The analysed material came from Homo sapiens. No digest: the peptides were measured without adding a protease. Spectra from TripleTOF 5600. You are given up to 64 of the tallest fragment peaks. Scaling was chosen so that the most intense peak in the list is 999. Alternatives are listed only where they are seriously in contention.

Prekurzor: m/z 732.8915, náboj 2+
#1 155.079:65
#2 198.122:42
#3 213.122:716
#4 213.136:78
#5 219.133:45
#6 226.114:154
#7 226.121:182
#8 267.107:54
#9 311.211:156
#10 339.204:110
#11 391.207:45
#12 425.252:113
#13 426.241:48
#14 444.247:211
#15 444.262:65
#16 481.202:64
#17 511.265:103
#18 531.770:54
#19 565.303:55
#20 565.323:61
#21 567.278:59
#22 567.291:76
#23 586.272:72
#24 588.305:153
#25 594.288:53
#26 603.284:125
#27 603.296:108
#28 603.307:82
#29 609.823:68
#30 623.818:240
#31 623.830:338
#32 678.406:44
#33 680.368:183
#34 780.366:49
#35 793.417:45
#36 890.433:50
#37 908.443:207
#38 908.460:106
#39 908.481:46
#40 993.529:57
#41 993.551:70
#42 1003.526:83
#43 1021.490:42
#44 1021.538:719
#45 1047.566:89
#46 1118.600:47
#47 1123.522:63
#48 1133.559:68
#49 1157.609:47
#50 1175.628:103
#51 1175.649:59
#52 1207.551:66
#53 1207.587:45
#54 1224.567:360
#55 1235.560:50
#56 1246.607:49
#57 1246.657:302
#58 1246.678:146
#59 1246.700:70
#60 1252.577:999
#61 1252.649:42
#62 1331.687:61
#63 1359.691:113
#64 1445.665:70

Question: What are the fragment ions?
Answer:
y2 +LS 219.133
y5 +PGA 444.247
b5 565.303
b6 +L 678.406
b7 +D 793.417
b8 +D 908.443
b9 +L 1021.538
b9²⁺ 511.265
b10 +P 1118.600
b11 +G 1175.628
b11²⁺ 588.305
b12 +A 1246.657
b12²⁺ 623.830
b13 +L 1359.691
b13²⁺ 680.368
y5-H2O 426.241
b8-H2O 890.433
b9-H2O 1003.526
b11-H2O 1157.609
a9 993.529
internal PGA 226.121
internal LPGA 339.204
internal HLDD 481.202

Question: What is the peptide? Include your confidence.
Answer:
- KAVEHLDDLPGALS [confident, 99%]

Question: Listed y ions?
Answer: y2 and y5.